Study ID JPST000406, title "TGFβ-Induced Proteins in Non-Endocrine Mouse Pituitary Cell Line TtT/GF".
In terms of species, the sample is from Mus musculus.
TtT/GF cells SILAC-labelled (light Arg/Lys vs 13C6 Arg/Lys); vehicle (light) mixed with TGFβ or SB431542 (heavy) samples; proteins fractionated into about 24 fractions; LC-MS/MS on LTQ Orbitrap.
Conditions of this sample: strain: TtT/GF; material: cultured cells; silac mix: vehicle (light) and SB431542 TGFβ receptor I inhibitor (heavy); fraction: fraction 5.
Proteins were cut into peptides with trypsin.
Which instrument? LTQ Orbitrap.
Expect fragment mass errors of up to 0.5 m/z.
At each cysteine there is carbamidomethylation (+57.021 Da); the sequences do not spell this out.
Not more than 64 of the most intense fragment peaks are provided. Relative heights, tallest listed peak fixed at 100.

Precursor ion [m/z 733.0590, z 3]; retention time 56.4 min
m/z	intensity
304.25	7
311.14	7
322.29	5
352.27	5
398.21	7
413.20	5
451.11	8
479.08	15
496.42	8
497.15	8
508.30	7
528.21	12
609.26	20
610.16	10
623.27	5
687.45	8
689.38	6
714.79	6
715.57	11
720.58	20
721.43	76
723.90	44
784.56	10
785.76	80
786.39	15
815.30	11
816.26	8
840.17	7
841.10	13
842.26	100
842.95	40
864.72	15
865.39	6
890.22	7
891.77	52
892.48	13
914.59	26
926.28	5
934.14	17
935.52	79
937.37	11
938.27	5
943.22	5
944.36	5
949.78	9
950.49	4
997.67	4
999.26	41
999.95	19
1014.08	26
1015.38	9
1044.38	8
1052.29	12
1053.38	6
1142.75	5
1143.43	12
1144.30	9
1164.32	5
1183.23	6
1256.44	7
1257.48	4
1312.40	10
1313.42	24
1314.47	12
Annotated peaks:
352.27: y3 +AQK(+6)
451.11: y4 +V
687.45: y6 +HV
944.36: y8 +QE
1015.38: y9 +A
508.30: y9++
623.27: y11++ +TE
785.76: y14++ +PVE
842.26: y15++ +L
891.77: y16++ +V
935.52: y17++ +S
999.26: y19++ +GA
997.67: y9-H2O
311.14: b4-NH3
398.21: b5-NH3
497.15: b6-NH3
609.26: b7-H2O
914.59: b18-H2O++
1014.08: b20-H2O++
610.16: b7-H2O iso1
Putative IDs:
  QAGASVLPVETEAQEHVVAQK(+6) | very high, 99%
Modifications: a heavy SILAC label on K21; Elemental formula: C88[13C]6H155N27O33; Theoretical neutral mass: 2196.1482 Da; Matched intensity: 48%; Cleavages seen: 11 of 20; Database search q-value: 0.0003; Organism: Mus musculus; Precursor neutral mass: 2196.155 Da